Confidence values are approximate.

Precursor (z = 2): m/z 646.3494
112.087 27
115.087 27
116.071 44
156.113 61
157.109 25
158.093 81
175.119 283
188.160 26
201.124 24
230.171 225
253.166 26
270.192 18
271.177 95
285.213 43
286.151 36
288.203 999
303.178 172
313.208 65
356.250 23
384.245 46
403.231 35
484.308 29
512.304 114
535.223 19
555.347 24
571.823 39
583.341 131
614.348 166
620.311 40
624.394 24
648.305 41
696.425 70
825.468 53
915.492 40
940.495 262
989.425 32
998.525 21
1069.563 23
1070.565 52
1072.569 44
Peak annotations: y1 +R (175.119), y2 +L (288.203), y3 +D (403.231), y8 (915.492), y1-18 (157.109), y1-17 (158.093), y2-18 (270.192), y2-17 (271.177), b2-64 (384.245), b3-64 (512.304), b4-64 (583.341), b5-64 (696.425), b6-64 (825.468), b7-64 (940.495), prec-64^2+ (614.348), imm. R-17 (112.087), whole tag (230.171)
Candidate: [+229.1629]-M[+15.9949]AQALEDLR
Reliability: 0.99
Elemental formula: C51[13C]4H95N14[15N]O18S; Monoisotopic mass: 1290.6805 Da; Precursor mass error: +2.9 ppm; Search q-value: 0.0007

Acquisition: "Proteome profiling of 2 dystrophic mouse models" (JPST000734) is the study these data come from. The sample analysed here came from Mus musculus. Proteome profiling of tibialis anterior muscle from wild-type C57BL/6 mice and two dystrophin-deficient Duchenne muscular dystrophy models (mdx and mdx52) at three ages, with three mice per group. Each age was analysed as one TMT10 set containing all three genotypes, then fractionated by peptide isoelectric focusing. The sample: strain: C57BL/6 background; material: tibialis anterior muscle; health: mixed: healthy and Duchenne muscular dystrophy models; time: 80 weeks of age; multiplexed genotypes: wild type, mdx, mdx52 (3 mice each); fraction: IEF fraction 39. Digested with trypsin. Setup: Q Exactive, HCD.